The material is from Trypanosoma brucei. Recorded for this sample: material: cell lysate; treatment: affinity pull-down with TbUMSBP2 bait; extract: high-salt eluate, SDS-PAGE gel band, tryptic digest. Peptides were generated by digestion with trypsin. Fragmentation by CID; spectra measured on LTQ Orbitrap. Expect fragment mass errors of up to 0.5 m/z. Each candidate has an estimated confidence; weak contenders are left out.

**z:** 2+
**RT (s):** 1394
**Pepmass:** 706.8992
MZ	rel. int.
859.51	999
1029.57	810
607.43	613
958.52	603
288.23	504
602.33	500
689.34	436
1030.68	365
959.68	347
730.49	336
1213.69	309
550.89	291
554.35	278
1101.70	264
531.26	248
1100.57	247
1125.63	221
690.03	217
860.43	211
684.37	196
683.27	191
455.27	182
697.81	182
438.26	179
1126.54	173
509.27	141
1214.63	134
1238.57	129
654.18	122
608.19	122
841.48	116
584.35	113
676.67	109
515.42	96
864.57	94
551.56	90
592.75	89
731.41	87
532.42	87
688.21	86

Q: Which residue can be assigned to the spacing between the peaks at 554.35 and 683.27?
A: A difference of 128.92 is observed; it matches glutamate (E), residue mass 129.04.

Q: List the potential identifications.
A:
1. AQLAAVEKANEIR: 0.99

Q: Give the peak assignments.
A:
  859.51 y7
  1029.57 y9
  607.43 y11++
  958.52 y8
  288.23 y2
  602.33 y5
  1030.68 y9 13C
  959.68 y8 13C
  730.49 y6
  1213.69 y11
  550.89 y10++
  554.35 b6
  531.26 y4
  1100.57 y10
  1125.63 b11
  860.43 y7 13C
  683.27 b7
  455.27 b5
  697.81 prec-H2O++
  438.26 b5-NH3
  1126.54 b11 13C
  1214.63 y11 13C
  1238.57 b12
  841.48 y7-H2O
  584.35 y5-H2O
  515.42 y9++
  864.57 b9-H2O
  731.41 y6 13C
  532.42 y4 13C

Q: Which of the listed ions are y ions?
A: y2, y4, y5, y6, y7, y8, y9, y10 and y11.

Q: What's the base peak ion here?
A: The peak at m/z 859.51 is y7: the last 7 residues (EKANEIR), charge 1+.

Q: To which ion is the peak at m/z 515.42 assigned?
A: Ion: y9++. m/z: 515.42. Corresponds to the last 9 residues (AVEKANEIR), charge 2+.

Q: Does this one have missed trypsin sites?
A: 1, C-terminal to K8.